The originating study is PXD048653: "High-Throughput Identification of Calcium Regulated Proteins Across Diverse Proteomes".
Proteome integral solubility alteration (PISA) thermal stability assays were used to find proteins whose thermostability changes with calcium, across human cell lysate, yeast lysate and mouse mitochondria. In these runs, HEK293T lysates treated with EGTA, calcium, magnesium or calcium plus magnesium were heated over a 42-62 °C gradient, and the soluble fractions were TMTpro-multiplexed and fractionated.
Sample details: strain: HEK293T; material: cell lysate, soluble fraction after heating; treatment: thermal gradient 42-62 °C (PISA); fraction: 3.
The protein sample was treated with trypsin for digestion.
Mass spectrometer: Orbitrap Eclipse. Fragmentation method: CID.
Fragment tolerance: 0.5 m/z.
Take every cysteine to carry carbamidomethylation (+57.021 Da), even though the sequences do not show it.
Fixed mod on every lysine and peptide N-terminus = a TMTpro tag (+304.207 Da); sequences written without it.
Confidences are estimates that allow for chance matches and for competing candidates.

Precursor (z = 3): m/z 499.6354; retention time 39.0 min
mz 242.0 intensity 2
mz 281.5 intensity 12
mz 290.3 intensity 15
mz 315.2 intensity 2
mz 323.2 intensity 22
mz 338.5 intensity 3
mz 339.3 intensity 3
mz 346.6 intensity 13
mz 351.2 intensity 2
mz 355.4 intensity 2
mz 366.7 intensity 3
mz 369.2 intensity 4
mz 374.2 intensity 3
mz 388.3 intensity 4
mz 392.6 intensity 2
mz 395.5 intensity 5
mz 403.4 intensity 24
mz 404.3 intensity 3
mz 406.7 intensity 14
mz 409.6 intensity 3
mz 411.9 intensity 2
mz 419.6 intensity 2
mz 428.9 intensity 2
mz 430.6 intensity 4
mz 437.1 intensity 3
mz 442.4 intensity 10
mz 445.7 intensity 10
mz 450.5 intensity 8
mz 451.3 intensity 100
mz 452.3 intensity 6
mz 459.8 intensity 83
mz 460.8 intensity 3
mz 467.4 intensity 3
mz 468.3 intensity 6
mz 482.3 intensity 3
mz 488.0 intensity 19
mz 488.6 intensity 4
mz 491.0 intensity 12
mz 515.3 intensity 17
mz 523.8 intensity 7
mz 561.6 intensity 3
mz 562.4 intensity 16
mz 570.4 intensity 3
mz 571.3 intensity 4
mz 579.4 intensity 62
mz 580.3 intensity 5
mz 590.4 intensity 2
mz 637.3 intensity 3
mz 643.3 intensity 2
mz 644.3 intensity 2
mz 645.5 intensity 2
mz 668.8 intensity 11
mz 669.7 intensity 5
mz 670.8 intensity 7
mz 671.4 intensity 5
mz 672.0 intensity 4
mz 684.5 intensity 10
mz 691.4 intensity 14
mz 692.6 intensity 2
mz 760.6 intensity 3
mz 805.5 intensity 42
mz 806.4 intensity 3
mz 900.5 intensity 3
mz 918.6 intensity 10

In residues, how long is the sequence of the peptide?
8 residues long.

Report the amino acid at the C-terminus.
K, that is, lysine.

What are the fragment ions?
mz,ion
451.3,y1 +K
579.4,y2 +Q
290.3,y2++
468.3,y5++ +ENL
562.4,b3 +VSA
691.4,b4 +E
805.5,b5 +N
403.4,b5++
918.6,b6 +L
459.8,b6++
523.8,b7++ +Q
900.5,b6-H2O
346.6,b4++ or y3++
452.3,y1 isotope
580.3,y2 isotope
806.4,b5 isotope

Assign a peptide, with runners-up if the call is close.
VSAENLQK [confident]

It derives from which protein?
Protein diaphanous homolog 1 (DIAPH1, O60610), residues 1050 to 1057.

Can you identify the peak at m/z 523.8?
That peak, m/z 523.8, is b7++: the first 7 residues (VSAENLQ), charge 2+.

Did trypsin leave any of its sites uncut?
No, none.